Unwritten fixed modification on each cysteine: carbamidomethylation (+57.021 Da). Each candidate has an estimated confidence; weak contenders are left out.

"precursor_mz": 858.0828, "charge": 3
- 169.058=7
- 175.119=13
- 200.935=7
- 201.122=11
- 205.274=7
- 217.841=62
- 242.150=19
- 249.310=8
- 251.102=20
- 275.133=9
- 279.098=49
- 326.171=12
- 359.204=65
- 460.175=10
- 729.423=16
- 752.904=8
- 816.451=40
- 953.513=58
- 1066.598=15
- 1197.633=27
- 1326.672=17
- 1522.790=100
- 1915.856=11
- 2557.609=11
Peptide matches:
1) YDIQATDNEPVEMLHSGTLVPSR | 0.90
Molecular formula: C110H174N30O39S
Monoisotopic mass: 2571.2275 Da
Intensity explained: 76%
Backbone bonds with an ion: 10 of 22
Taxon: Homo sapiens
Residues the ladder does not order: Y1-D2, I3-E9, P10-V11, G17-V20, P21-S22
Fragment annotation:
- 169.058=7 "none"
- 175.119=13 "y1"
- 200.935=7 "none"
- 201.122=11 "none"
- 205.274=7 "none"
- 217.841=62 "none"
- 242.150=19 "internal-IQ"
- 249.310=8 "none"
- 251.102=20 "a2"
- 275.133=9 "none"
- 279.098=49 "b2"
- 326.171=12 "internal-EPV"
- 359.204=65 "y3"
- 460.175=10 "none"
- 729.423=16 "y7"
- 752.904=8 "y14-H2O++"
- 816.451=40 "y8"
- 953.513=58 "y9"
- 1066.598=15 "y10"
- 1197.633=27 "y11"
- 1326.672=17 "y12"
- 1522.790=100 "y14"
- 1915.856=11 "none"
- 2557.609=11 "none"

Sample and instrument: Organism: Homo sapiens. Sample conditions: material: cells; extract: streptavidin pull-down of biotinylated proteins. Protease used: trypsin. The mass spectrometer used for acquisition was Q Exactive HF. These are deconvoluted peaks, so an ion of higher charge, the precursor included, can appear at its 1+ m/z.